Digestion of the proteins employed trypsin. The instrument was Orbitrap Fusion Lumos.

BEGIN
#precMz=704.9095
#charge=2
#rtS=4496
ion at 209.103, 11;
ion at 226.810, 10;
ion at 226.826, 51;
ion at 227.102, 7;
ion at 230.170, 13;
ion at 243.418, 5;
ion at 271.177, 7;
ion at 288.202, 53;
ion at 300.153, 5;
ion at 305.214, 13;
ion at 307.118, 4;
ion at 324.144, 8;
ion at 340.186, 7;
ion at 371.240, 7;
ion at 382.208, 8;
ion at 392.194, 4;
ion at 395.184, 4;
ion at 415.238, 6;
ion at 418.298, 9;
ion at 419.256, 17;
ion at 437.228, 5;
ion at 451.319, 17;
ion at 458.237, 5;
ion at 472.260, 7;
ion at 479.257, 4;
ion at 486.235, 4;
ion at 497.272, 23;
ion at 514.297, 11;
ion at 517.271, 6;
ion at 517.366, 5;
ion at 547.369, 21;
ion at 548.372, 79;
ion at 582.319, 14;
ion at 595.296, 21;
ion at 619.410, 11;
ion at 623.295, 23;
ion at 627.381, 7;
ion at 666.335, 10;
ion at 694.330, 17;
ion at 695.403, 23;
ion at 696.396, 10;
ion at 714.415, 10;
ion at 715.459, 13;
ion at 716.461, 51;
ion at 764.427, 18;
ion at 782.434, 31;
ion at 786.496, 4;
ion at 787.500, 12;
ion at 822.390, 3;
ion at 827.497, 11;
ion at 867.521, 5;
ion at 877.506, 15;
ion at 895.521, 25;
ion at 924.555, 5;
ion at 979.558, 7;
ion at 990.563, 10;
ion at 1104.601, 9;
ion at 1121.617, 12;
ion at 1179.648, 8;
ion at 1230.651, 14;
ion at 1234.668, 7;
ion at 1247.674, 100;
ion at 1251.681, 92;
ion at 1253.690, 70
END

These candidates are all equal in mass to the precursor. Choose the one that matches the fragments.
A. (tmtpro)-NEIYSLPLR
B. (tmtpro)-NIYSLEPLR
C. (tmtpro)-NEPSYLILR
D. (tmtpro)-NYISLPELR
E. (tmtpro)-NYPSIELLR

The answer is D. b and y ions that find a matching peak: 4 for A, 10 for B, 4 for C, 12 for D and 6 for E.

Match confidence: 99%
Fragment ions: {"271.18": "y2-NH3", "288.20": "y2", "305.21": "whole tag", "340.19": "internal LPE", "419.26": "b1", "497.27": "y4-NH3", "514.30": "y4", "582.32": "b2", "627.38": "y5", "695.40": "b3", "696.40": "precursor-NH3++", "714.42": "y6", "764.43": "b4-H2O", "782.43": "b4", "827.50": "y7", "867.52": "a5", "877.51": "b5-H2O", "895.52": "b5", "990.56": "y8", "1121.62": "b7"}